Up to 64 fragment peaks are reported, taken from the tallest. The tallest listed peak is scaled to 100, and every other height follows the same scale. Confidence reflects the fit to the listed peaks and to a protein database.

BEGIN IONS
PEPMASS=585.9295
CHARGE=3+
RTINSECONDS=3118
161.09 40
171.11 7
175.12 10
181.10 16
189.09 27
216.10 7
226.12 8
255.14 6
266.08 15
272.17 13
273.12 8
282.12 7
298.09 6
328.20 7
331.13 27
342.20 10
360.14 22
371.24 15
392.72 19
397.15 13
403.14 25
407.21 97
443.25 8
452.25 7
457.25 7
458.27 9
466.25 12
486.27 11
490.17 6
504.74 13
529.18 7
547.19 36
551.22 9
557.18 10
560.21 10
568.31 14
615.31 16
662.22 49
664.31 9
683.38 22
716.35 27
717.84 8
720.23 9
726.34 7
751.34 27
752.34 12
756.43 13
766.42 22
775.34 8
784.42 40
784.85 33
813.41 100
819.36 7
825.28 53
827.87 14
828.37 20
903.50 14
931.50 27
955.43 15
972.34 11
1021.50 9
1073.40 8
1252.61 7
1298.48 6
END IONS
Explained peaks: 161.09 (a2) | 189.09 (b2) | 226.12 (PQ internal) | 266.08 (y2) | 282.12 (GSH internal) | 298.09 (HC(cam) internal) | 342.20 (b6++) | 392.72 (b7++) | 397.15 (DGSH internal) | 403.14 (y3) | 457.25 (b8-H2O++) | 458.27 (b4) | 466.25 (b8++) | 490.17 (y4) | 529.18 (y5-H2O) | 547.19 (y5) | 662.22 (y6) | 683.38 (b6) | 756.43 (a7) | 766.42 (b7-H2O) | 775.34 (y13-H2O++) | 784.42 (b7) | 819.36 (y14-NH3++) | 825.28 (y7) | 827.87 (y14++) | 828.37 (y14++ isotope) | 903.50 (a8) | 931.50 (b8) | 972.34 (y8) | 1073.40 (y9)
Rank 1: TSLRPQTFYDGSHC(cam)S
Confidence in the match: secure, 99%
Elemental formula: C74H110N22O26S | Precursor error: -0.9 ppm | Share of listed intensity explained: 48% | Bonds covered: 11 of 14 | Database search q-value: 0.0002 | Neutral mass: 1754.767 Da | Stretches of unproven order: L3-R4, P5-Q6, C14-S15

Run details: The sample was prepared from Cricetulus griseus. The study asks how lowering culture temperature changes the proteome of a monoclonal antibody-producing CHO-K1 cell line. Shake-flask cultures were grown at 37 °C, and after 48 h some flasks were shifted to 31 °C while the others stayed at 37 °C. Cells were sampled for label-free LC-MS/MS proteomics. Experimental condition: strain: CHO-K1 (monoclonal antibody producing); material: cells; medium: SFM-II; treatment: temperature shift to 31 °C. The proteins underwent trypsin digestion. MS instrument: Orbitrap Eclipse | fragmentation: HCD.